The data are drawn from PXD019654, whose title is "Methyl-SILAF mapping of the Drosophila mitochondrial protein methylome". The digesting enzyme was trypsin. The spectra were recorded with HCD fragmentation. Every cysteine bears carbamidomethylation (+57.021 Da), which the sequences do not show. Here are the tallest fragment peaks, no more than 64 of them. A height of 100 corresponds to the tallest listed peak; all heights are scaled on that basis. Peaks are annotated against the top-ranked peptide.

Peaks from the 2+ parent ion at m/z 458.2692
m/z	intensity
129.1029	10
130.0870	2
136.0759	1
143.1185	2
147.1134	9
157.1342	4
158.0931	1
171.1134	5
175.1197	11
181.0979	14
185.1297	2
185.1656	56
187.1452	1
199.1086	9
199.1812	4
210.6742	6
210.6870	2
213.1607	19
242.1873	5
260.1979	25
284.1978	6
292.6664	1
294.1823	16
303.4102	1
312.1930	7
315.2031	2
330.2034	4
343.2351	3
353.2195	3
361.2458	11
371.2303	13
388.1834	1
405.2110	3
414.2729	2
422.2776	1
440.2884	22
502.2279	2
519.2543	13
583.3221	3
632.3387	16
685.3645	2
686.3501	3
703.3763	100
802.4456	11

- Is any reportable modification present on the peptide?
  No modification to report.

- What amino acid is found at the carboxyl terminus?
  Arginine, symbol R.

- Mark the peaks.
  175.12 y1 +R; 405.21 y3 +TE; 519.25 y4 +N; 632.34 y5 +L; 703.38 y6 +A; 802.45 y7 +V; 213.16 b2 +LV; 284.20 b3 +A; 158.09 y1-17; 388.18 y3-17; 502.23 y4-17; 685.36 y6-18; 686.35 y6-17; 185.17 a2; 143.12 internal VA-28; 157.13 internal AL-28; 171.11 internal VA; 185.13 internal AL

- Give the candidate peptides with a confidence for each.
  LVALNTER
Match confidence: 99%
Other candidates: none found

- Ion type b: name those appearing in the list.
  b2 and b3.

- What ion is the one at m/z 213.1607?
  m/z 213.1607 is due to b2, that is, the first 2 residues (LV), charge 1+.

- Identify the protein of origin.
  Small ribosomal subunit protein bS16m (mRpS16, Q9V6Y3), residues 66 to 73.